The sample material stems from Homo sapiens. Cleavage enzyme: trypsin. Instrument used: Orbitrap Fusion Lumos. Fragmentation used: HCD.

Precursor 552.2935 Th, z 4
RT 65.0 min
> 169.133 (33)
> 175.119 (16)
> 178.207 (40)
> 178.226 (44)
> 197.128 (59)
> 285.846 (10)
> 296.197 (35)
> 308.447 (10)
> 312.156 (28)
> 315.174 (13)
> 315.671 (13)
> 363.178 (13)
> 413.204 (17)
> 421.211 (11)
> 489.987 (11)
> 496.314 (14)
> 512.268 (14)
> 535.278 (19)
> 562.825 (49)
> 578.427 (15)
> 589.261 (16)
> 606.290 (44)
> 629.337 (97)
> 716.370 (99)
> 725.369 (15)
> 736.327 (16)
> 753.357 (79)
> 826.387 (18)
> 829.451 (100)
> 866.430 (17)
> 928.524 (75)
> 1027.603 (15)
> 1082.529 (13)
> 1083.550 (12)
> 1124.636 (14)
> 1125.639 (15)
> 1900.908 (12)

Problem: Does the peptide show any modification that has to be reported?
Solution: Yes - a diglycine remnant of ubiquitin on K16.

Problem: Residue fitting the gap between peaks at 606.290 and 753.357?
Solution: Subtraction gives 147.067, which matches the residue mass of phenylalanine (F) (147.068).

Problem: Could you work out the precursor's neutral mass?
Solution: The value is 2205.145 Da, the product of (m/z − 1.00728) and 4.

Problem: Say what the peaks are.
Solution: 829.451 = y6+ | 716.370 = y5+ | 629.337 = y4+ | 753.357 = b6+ | 928.524 = y7+ | 197.128 = int. PV | 562.825 = y9++ | 606.290 = b5+ | 296.197 = int. PVV | 169.133 = int. PV-CO | 312.156 = int. DPV | 866.430 = b7+ | 413.204 = int. TDPV | 175.119 = y1+ | 736.327 = b6-NH3+ | 589.261 = b5-NH3+ | 1027.603 = y8+ | 1125.639 = y9+ iso1 | 496.314 = int. PVVLS | 1124.636 = y9+ | 315.174 = y4++ | 1082.529 = b9+ | 421.211 = b3+

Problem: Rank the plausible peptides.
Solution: KYEQGFITDPVVLSPK(gg)DR
Posterior probability: 99%

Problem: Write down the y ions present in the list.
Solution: y1, y4, y5, y6, y7, y8 and y9.